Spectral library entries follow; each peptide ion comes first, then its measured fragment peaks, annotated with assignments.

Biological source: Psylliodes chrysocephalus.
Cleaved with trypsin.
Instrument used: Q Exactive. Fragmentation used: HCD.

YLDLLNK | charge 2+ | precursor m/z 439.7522
{70.066, 42}
{72.081, 98}
{74.061, 26}
{83.581, 12}
{84.045, 11}
{84.081, 37} [imm(K-NH3)]
{86.097, 557} [imm(L/I)]
{87.056, 23} [imm(N)]
{104.053, 12}
{110.072, 22}
{113.071, 127}
{120.081, 68}
{129.102, 117} [y1-H2O]
{130.086, 30} [y1-NH3]
{136.076, 1000} [imm(Y)]
{143.118, 49}
{147.044, 29}
{147.113, 81} [y1]
{159.076, 25}
{159.091, 12}
{161.074, 80}
{173.128, 238}
{175.119, 42}
{187.144, 36}
{189.070, 44}
{199.180, 33}
{201.123, 87} [internal-LD-CO]
{215.139, 55}
{219.149, 11}
{221.128, 19}
{226.118, 35}
{228.135, 35} [internal-LN]
{229.118, 98} [internal-LD]
{243.145, 10} [y2-H2O]
{244.129, 35} [y2-NH3]
{248.159, 36}
{249.159, 524} [a2]
{261.155, 160} [y2]
{277.155, 63} [b2]
{305.112, 19}
{310.212, 20}
{322.187, 23}
{342.203, 57} [internal-LDL]
{362.246, 10}
{374.239, 66} [y3]
{392.181, 36} [b3]
{487.324, 62} [y4]
{502.333, 12}
{564.313, 10}
{575.375, 28}
{576.380, 37}
{585.320, 12} [y5-NH3]
{602.350, 214} [y5]
{679.340, 72}
{688.457, 11}
{689.466, 40}
{715.434, 79} [y6]
Estimated confidence: secure

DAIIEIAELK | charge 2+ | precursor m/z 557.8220
{83.778, 20}
{83.784, 12}
{84.045, 16} [imm(E-H2O)]
{84.081, 37} [imm(K-NH3)]
{86.097, 1000} [imm(L/I)]
{90.606, 12}
{101.071, 16}
{102.055, 21} [imm(E)]
{104.053, 15}
{110.071, 41}
{120.081, 69}
{129.103, 78} [y1-H2O]
{130.086, 28} [y1-NH3]
{136.076, 44}
{141.066, 17}
{143.118, 10}
{147.113, 86} [y1]
{157.133, 22} [internal-AI-CO]
{159.077, 181} [a2]
{159.091, 16}
{171.091, 26}
{175.119, 28}
{185.129, 29} [internal-AI]
{185.165, 171}
{187.071, 291} [b2]
{187.144, 54}
{197.129, 15}
{199.181, 155} [internal-II-CO]
{201.087, 27} [internal-AE]
{213.160, 92}
{215.138, 71} [internal-IE-CO]
{227.175, 73} [internal-II]
{243.134, 74} [internal-IE]
{246.181, 22}
{251.102, 30}
{254.149, 23}
{255.134, 28}
{260.197, 109} [y2]
{272.160, 67} [a3]
{279.096, 35}
{300.155, 282} [b3]
{314.172, 66} [internal-EIA]
{356.216, 51} [internal-IIE]
{371.230, 47} [y3-H2O]
{389.240, 46} [y3]
{413.240, 22} [b4]
{425.202, 18}
{427.254, 31} [internal-AIIE]
{443.213, 70} [internal-EIAE]
{460.276, 93} [y4]
{528.303, 21}
{549.302, 26} [precursor-NH3^2+]
{573.362, 137} [y5]
{669.380, 24}
{684.390, 43} [y6-H2O]
{688.384, 16}
{702.403, 314} [y6]
{789.436, 40}
{815.487, 423} [y7]
{902.518, 65}
{928.569, 59} [y8]
Estimated confidence: secure